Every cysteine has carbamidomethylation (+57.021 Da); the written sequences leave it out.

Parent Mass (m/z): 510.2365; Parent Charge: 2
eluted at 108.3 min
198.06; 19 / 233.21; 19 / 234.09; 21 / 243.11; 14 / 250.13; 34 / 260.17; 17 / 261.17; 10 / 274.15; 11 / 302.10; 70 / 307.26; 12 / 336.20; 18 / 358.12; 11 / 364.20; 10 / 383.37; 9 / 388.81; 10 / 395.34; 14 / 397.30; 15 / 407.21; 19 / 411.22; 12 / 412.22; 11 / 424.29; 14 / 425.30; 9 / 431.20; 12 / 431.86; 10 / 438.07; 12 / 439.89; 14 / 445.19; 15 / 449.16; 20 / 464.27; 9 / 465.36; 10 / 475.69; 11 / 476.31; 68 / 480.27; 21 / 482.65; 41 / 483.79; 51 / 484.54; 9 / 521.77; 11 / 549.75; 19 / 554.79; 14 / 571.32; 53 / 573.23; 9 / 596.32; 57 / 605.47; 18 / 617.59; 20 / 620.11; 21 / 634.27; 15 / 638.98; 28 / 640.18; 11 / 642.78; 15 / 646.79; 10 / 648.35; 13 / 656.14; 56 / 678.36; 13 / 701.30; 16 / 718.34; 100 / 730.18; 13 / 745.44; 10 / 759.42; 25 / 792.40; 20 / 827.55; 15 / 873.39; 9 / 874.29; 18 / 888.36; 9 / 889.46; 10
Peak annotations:
- 261.17: y2 +NK
- 424.29: y3 +Y
- 571.32: y4 +F
- 718.34: y5 +F
- 439.89: y6^2+ +C
- 302.10: b2 +[+27.9949]-LC
- 449.16: b3 +F
- 596.32: b4 +F
- 759.42: b5 +Y
- 873.39: b6 +N
- 243.11: y2-H2O
- 407.21: y3-NH3
- 701.30: y5-NH3
- 431.20: b3-H2O
- 274.15: a2
Possible sequences:
- [+27.9949]-LCFFYNK, probability 0.90
Molecular formula: C49H66N10O12S; Calculated monoisotopic mass: 1018.4582 Da; Error: +0.2 ppm; Share of listed intensity explained: 34%; Source protein: Afamin (AFM, P43652); Order not fixed by the main ion series: none

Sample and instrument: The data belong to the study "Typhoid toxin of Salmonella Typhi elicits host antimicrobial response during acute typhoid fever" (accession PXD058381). Sample origin: Homo sapiens. Plasma proteomics of human participants challenged with wild-type toxigenic or toxin-negative Salmonella Typhi, compared with uninfected baseline samples. The study asks which host proteins are released in response to typhoid toxin during bacteraemia. The sample: material: blood plasma, immunodepleted of 14 abundant proteins. For digestion, trypsin was used. Tandem mass spectra were obtained on LTQ Orbitrap Elite by means of CID fragmentation. Fragment tolerance: 0.5 m/z.